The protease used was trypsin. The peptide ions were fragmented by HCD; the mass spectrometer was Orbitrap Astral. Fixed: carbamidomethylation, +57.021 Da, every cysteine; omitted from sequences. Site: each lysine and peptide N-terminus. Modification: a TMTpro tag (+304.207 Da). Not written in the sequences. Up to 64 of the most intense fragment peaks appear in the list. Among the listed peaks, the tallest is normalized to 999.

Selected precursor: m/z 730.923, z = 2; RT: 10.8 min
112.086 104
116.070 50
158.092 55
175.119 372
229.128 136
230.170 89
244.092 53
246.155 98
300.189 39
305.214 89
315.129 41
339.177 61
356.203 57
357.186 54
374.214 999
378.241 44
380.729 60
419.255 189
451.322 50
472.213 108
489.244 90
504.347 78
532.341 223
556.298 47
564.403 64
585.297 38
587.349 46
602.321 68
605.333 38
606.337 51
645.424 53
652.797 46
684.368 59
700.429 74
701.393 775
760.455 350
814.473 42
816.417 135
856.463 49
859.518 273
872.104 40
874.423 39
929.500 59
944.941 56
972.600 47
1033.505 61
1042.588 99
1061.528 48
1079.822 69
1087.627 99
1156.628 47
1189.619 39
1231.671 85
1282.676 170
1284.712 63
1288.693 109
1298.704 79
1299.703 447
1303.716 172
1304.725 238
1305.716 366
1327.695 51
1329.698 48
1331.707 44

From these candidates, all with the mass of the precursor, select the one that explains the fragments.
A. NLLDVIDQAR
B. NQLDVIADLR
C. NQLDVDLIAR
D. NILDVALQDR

Final answer: A, NLLDVIDQAR. Tally of matched b and y ions: 16 for A, 4 for B, 5 for C and 11 for D.

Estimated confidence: secure, 99%
Annotation:
immonium R-NH3 112.086
y1-NH3 158.092
y1 175.119
y2-NH3 229.128
internal-DQ 244.092
y2 246.155
intact tag 305.214
internal-DQA 315.129
y3-H2O 356.203
y3-NH3 357.186
y3 374.214
b1 419.255
y4-NH3 472.213
y4 489.244
a2 504.347
b2 532.341
y5-NH3 585.297
y5 602.321
b3 645.424
y6-NH3 684.368
y6 701.393
b4 760.455
y7 816.417
b5 859.518
y8 929.500
b6 972.600
y9 1042.588
b7 1087.627